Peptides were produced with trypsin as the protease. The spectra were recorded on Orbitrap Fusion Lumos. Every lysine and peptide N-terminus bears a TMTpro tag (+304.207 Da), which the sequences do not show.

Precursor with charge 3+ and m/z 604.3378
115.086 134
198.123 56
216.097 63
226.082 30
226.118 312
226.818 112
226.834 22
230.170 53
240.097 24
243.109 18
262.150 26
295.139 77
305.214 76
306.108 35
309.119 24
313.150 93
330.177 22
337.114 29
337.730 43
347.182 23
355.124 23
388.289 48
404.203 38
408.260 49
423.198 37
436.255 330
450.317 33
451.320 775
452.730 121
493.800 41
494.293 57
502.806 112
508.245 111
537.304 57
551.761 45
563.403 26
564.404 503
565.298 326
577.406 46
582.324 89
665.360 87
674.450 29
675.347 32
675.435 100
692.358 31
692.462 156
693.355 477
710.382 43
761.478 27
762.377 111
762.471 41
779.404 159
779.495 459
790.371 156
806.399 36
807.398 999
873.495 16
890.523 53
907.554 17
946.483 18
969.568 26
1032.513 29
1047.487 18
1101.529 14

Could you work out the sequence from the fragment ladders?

A precursor at m/z 604.3378 with charge 3+ means a neutral mass of 1809.992 Da.

In the y series, reading runs from the C-terminus and begins at water plus a proton (19.018):
y1 451.320: +432.302 = K(+304.21)
y2 564.404: +113.084 = L/I
y3 692.462: +128.058 = Q
y4 779.495: +87.033 = S
y5 907.554: +128.059 = Q
Going from the last y ion to the whole peptide (MH+): 903.44 = residues not identified by this step

Series: b; read from: N-terminus; start: a proton (1.007):
b1 436.255: +435.248 = M with the terminal +304.21
b2 565.298: +129.043 = E
b3 693.355: +128.057 = Q
b4 807.398: +114.043 = N
b6 1032.513: +225.115 = maybe P + Q; order not shown

b 807.398 plus y 907.554 differs from the neutral mass plus two protons by 97.05 = P

matched_peptide = MEQNPQSQLK; calculated_mass = 1809.990 Da. The ladders do not distinguish L from I.

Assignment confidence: confident
Assignments:
807.398  b_4
451.320  y_1
564.404  y_2
693.355  b_3
779.495  y_4
436.255  b_1
565.298  b_2
226.118  internal PQ
779.404  a_4
692.462  y_3
790.371  b_4-NH3
502.806  y_6(2+)
675.435  y_3-NH3
313.150  internal PQS
665.360  a_3
295.139  internal PQS-H2O
305.214  cleaved tag
216.097  internal QS
494.293  y_6-NH3(2+)
537.304  a_2
198.123  internal PQ-CO
890.523  y_5-NH3
408.260  a_1
762.471  y_4-NH3
493.800  y_6-H2O(2+)
675.347  b_3-H2O
1032.513  b_6
674.450  y_3-H2O
761.478  y_4-H2O
243.109  internal QN
907.554  y_5
1101.529  b_7-H2O